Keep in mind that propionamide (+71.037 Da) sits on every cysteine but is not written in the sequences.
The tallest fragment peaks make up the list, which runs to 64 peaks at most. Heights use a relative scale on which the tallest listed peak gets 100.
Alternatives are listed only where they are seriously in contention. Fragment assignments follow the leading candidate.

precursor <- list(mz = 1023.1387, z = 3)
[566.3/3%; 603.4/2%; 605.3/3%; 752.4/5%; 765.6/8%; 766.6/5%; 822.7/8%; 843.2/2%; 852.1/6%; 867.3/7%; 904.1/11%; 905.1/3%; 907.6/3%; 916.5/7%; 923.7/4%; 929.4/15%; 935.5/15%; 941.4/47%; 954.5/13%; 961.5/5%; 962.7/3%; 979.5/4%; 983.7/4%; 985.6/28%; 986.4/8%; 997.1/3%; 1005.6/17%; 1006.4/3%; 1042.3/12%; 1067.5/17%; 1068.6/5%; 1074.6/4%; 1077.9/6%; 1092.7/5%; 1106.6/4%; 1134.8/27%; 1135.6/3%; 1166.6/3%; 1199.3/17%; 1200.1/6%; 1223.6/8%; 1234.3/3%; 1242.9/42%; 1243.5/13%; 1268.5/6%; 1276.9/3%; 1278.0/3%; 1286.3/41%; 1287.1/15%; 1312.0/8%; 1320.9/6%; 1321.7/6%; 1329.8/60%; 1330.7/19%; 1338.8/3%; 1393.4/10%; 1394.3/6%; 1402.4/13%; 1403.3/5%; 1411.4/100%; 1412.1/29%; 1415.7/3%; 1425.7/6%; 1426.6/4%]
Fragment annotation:
1106.6  y10
1415.7  y13
765.6  y14^2
822.7  y15^2
904.1  y16^2
1042.3  y18^2
1134.8  y20^2
1199.3  y21^2
1242.9  y22^2
1286.3  y23^2
1329.8  y24^2
1411.4  y25^2
941.4  y25^3
1425.7  b25^2
566.3  b5-H2O
1243.5  b11-H2O
985.6  y17^2 or b9
Interpretation: FVYSSSENAIYYLN[+0.9840]GHDGSLYYTGFAK
Estimated confidence: 90%
PTMs: deamidation on N14; Precursor mass error: +0.6 ppm; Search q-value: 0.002; Neutral mass: 3066.394 Da

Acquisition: Conditions of this sample: run type: fraction series; organism: Methanosaeta and Candidatus Velamenicoccus archaeovorus (enrichment culture); material: cells; medium: methanogenic medium with limonene as carbon source; extract: 10 000 S pellet (10kS cells); fraction: gel slice 02. Digested with trypsin. Fragment spectra were generated by CID and measured on LTQ Orbitrap Velos. Expect fragment mass errors of up to 0.5 m/z.